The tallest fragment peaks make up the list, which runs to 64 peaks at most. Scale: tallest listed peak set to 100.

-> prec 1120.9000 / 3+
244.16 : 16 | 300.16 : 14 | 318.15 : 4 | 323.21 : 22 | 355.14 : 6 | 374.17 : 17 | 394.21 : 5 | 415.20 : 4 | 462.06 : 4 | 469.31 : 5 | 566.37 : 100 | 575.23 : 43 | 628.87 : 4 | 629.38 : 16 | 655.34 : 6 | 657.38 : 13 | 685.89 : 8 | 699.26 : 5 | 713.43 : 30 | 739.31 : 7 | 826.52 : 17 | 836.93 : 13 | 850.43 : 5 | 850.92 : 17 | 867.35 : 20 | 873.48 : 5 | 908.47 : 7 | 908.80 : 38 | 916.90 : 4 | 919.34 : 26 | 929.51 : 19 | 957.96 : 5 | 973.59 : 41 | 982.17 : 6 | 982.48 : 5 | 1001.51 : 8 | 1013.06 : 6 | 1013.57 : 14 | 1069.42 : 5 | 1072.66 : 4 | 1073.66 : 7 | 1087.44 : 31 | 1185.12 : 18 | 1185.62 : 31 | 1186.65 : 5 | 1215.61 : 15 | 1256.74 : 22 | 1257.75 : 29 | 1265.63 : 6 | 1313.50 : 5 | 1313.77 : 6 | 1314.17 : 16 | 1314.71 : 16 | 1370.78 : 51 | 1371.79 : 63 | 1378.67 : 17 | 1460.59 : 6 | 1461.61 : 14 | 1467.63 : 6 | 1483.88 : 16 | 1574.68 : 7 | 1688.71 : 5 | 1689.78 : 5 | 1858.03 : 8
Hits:
- [Acetyl]-SC[Carbamidomethyl]DTPPPC[Carbamidomethyl]PRC[Carbamidomethyl]PAPELLGGPSVFLFPPKPK | 90%
PTMs: acetylation on the N-terminus, carbamidomethylation on C2, carbamidomethylation on C8 and carbamidomethylation on C11
Chemical formula: C152H234N38O42S3
Error: +8.2 ppm
Backbone bonds with an ion: 11 of 29
Annotated peaks:
244.16 : 16 [y_2] | 300.16 : 14 [unknown] | 318.15 : 4 [unknown] | 323.21 : 22 [internal PPK] | 355.14 : 6 [internal PPC[Carbamidomethyl]] | 374.17 : 17 [unknown] | 394.21 : 5 [unknown] | 415.20 : 4 [unknown] | 462.06 : 4 [unknown] | 469.31 : 5 [y_4] | 566.37 : 100 [y_5] | 575.23 : 43 [unknown] | 628.87 : 4 [y_11++] | 629.38 : 16 [unknown] | 655.34 : 6 [unknown] | 657.38 : 13 [y_12++] | 685.89 : 8 [y_13++] | 699.26 : 5 [unknown] | 713.43 : 30 [y_6] | 739.31 : 7 [unknown] | 826.52 : 17 [y_7] | 836.93 : 13 [unknown] | 850.43 : 5 [unknown] | 850.92 : 17 [unknown] | 867.35 : 20 [unknown] | 873.48 : 5 [unknown] | 908.47 : 7 [unknown] | 908.80 : 38 [unknown] | 916.90 : 4 [unknown] | 919.34 : 26 [unknown] | 929.51 : 19 [unknown] | 957.96 : 5 [unknown] | 973.59 : 41 [y_8] | 982.17 : 6 [unknown] | 982.48 : 5 [unknown] | 1001.51 : 8 [unknown] | 1013.06 : 6 [unknown] | 1013.57 : 14 [unknown] | 1069.42 : 5 [unknown] | 1072.66 : 4 [y_9] | 1073.66 : 7 [unknown] | 1087.44 : 31 [unknown] | 1185.12 : 18 [unknown] | 1185.62 : 31 [unknown] | 1186.65 : 5 [unknown] | 1215.61 : 15 [unknown] | 1256.74 : 22 [y_11] | 1257.75 : 29 [y_11 iso1] | 1265.63 : 6 [unknown] | 1313.50 : 5 [unknown] | 1313.77 : 6 [y_12] | 1314.17 : 16 [unknown] | 1314.71 : 16 [unknown] | 1370.78 : 51 [y_13] | 1371.79 : 63 [y_13 iso1] | 1378.67 : 17 [unknown] | 1460.59 : 6 [unknown] | 1461.61 : 14 [unknown] | 1467.63 : 6 [unknown] | 1483.88 : 16 [y_14] | 1574.68 : 7 [unknown] | 1688.71 : 5 [unknown] | 1689.78 : 5 [unknown] | 1858.03 : 8 [unknown]

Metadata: Sample source (organism): Homo sapiens. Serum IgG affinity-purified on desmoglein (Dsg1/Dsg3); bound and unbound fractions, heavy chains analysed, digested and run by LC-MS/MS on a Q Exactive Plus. Recorded for this sample: material: serum antibodies; clinical group: pemphigus; extract: desmoglein affinity-purified (bound) fraction; method: LC-MS/MS, Q Exactive Plus. Digestion enzyme: trypsin. Which fragmentation method? HCD.